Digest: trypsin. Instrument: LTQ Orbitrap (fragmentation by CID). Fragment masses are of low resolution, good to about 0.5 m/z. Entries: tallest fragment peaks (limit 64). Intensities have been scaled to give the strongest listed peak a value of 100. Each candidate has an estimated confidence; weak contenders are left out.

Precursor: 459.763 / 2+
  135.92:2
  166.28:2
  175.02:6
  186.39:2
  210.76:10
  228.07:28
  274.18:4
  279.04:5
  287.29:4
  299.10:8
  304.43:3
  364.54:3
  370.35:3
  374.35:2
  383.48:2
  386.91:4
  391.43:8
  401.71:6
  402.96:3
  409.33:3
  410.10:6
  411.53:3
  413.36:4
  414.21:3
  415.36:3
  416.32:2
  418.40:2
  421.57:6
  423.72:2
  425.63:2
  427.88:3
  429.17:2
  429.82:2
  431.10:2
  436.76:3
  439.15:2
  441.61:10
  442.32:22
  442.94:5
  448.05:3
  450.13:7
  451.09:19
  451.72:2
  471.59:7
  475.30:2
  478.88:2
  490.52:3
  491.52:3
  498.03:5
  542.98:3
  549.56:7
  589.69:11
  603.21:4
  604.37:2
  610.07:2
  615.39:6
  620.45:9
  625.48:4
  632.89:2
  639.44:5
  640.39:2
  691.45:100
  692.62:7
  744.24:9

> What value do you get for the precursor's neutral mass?
The neutral mass is 917.511 Da, from (m/z − 1.00728) × 2.

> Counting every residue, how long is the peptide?
8 amino acid residues.

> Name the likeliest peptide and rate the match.
#1 VQAAQFVR	99%

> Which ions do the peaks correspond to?
y1 175.02
b2 228.07
y2 274.18
b3 299.10
y5 620.45
y6 691.45
y6 iso1 692.62
b7 744.24

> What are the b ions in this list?
b2, b3 and b7.

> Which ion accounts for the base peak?
m/z 691.45 is labelled y6, which refers to the last 6 residues (AAQFVR), charge 1+.

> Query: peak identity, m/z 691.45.
m/z 691.45 is assigned as y6, that is, the last 6 residues (AAQFVR), charge 1+.

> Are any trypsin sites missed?
Missed sites: 0.